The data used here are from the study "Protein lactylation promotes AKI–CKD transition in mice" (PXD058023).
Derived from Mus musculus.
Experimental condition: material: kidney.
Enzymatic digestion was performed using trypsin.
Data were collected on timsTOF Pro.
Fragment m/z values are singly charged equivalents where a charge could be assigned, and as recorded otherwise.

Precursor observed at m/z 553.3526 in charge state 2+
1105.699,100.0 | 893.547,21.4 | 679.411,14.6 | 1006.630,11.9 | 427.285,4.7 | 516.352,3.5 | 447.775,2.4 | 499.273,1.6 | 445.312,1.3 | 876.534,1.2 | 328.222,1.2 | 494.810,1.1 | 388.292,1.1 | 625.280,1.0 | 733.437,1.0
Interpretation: VLK[+86.0368]YAGLKK
Reliability: 90%
Alternative assignments: none
Mods: hydroxyisobutyrylation on K3 | Molecular formula: C53H92N12O13 | Calculated mass: 1104.6907 Da | Precursor mass error: -0.0 ppm | Share of listed intensity explained: 92% | Cleavages seen: 6 of 8 | Observed mass: 1104.691 Da | Order not shown by the fragments: L7-K9
Identified fragments: 388.29 = y3 +LKK, 445.31 = y4 +G, 516.35 = y5 +A, 679.41 = y6 +Y, 893.55 = y7 +K[+86.0368], 1006.63 = y8 +L, 1105.70 = precursor